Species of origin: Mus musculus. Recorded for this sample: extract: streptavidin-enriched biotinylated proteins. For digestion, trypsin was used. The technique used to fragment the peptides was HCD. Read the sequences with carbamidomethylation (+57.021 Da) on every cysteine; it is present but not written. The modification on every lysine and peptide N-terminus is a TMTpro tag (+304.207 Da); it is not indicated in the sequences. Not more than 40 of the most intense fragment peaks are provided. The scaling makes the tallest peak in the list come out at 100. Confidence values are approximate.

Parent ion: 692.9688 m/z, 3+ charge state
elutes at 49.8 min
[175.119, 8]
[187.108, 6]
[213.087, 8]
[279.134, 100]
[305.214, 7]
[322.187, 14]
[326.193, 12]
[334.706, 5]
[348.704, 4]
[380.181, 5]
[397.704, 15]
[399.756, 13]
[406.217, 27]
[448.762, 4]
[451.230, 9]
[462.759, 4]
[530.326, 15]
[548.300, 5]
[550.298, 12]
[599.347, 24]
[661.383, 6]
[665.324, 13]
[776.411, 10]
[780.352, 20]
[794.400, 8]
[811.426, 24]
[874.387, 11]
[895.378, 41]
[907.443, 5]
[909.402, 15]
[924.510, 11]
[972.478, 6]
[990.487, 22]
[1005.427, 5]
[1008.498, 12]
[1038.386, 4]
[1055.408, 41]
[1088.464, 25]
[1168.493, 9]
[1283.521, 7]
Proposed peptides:
  PQS[Phospho]PDLCDDDVEFR [firm, 99%]
PTMs: phosphorylation on S3
Chemical formula: C78[13C]7H131N20[15N]2O34PS
Precursor mass error: +0.7 ppm
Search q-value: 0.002
Observed mass: 2075.885 Da
Order not shown by the fragments: P1-Q2, S3-P4
Peak annotations: 175.119 y1 | 213.087 PD internal | 305.214 intact tag | 322.187 y2 | 451.230 y3 | 530.326 b2 | 550.298 y4 | 599.347 b3-H3PO4 | 665.324 y5 | 780.352 y6 | 811.426 b5-H3PO4 | 895.378 y7 | 909.402 b5 | 924.510 b6-H3PO4 | 1038.386 y8-NH3 | 1055.408 y8 | 1168.493 y9 | 1283.521 y10